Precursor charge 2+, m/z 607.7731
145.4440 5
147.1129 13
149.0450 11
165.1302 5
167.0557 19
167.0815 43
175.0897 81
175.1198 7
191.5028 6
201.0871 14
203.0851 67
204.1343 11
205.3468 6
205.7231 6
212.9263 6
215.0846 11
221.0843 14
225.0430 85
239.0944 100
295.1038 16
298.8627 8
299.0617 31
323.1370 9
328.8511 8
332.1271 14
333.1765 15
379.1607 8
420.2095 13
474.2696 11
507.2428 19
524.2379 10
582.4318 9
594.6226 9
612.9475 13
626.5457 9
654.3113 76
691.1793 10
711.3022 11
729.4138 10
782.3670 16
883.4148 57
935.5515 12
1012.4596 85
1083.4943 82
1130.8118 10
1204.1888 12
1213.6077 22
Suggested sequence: MAETQFSSGEK
Match probability: 99%
Modified residues: none | Chemical formula: C50H79N13O20S | Cleavages seen: 9 of 10 | Protein match: Caprin-1 (Caprin1, Q60865) | Protein positions: 298-308 | Species: Mus musculus
Interpreted peaks: y1 at 147.11; y3 at 333.18; y4 at 420.21; y5 at 507.24; y6 at 654.31; y7 at 782.37; y8 at 883.41; y9 at 1012.46; y10 at 1083.49; b2 at 203.09; b3 at 332.13; a2 at 175.09; internal AE at 201.09; internal FSSG at 379.16

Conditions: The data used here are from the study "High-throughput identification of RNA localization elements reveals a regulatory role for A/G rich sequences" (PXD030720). The sample was taken from Mus musculus. Experimental condition: material: RNA pull-down eluate from differentiated neuronal cell lysate; extract: desthiobiotinylated RNA affinity purification. The proteins underwent trypsin digestion. The instrument used was Q Exactive HF. Multiply charged fragments may be listed at their singly charged m/z, since the data were charge-deconvoluted.